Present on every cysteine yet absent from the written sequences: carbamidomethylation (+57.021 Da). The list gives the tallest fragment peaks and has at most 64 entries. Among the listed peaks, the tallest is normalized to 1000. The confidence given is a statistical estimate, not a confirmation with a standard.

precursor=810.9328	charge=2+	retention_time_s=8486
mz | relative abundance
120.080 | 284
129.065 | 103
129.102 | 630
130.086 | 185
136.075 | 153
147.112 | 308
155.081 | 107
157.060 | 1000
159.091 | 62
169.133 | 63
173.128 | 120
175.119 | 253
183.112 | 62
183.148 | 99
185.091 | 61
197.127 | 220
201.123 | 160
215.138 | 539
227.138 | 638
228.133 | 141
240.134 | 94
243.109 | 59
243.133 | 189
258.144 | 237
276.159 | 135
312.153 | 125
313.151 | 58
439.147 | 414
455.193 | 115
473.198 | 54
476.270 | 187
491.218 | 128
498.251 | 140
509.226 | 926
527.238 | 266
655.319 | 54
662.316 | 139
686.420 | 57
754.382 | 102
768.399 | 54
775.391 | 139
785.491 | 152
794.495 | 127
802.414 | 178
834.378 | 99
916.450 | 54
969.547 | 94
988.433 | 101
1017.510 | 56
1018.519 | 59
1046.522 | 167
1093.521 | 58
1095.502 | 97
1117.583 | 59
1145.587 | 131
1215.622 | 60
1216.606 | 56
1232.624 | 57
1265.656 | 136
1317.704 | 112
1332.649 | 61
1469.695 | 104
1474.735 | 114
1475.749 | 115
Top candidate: LNQNLNDVLVSLEK and a sodium ion in place of a proton (+21.982 Da), position not fixed by the fragments (90%)
Precursor neutral mass: 1619.851 Da
Assignments: 129.102 [y1-H2O]; 147.112 [y1]; 258.144 [y2-H2O]; 476.270 [y4]; 130.086 [y1-NH3]; 802.414 [p-NH3^2+]; 1046.522 [b9]; 228.133 [b2]; 1265.656 [y11]; 276.159 [y2]; 1145.587 [b10]; 1475.749 [b13 isotope]; 1474.735 [b13]; 754.382 [y13^2+]; 834.378 [b7]; 1018.519 [a9]; 1232.624 [b11]

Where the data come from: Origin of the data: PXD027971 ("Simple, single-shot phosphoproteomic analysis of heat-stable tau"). Organisms in this study: Macaca mulatta and Rattus norvegicus. The sample: material: dorsolateral prefrontal cortex; time: 28.6 years of age; age group: aged; extract: heat-stable fraction, total lysate (unenriched). The proteins were cleaved with trypsin. MS/MS acquired on Q Exactive.